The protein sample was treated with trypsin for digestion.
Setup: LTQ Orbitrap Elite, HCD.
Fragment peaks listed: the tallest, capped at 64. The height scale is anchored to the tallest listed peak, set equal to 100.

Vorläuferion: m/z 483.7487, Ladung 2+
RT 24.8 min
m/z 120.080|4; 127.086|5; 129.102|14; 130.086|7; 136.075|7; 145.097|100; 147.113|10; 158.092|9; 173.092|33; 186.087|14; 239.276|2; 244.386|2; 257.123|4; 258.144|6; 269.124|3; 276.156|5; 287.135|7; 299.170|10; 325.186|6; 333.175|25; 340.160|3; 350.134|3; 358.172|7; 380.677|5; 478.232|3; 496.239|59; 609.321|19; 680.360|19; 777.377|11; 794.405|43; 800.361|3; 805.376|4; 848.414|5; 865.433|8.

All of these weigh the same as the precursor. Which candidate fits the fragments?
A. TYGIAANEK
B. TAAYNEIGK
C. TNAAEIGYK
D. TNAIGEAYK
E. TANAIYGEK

Which one? E, TANAIYGEK.

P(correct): 0.99
Annotated peaks: {"y1": 147.113, "y2": 276.156, "y3": 333.175, "y4": 496.239, "y5": 609.321, "y6": 680.360, "y7": 794.405, "y8": 865.433, "b2": 173.092, "b3": 287.135, "b4": 358.172, "y1-H2O": 129.102, "y1-NH3": 130.086, "y2-H2O": 258.144, "y4-H2O": 478.232, "y7-NH3": 777.377, "y8-NH3": 848.414, "b3-H2O": 269.124, "b4-H2O": 340.160, "a2": 145.097, "int AN-CO": 158.092, "int AN": 186.087, "int ANA": 257.123, "int NAI": 299.170, "int YGE": 350.134, "imm Y": 136.075}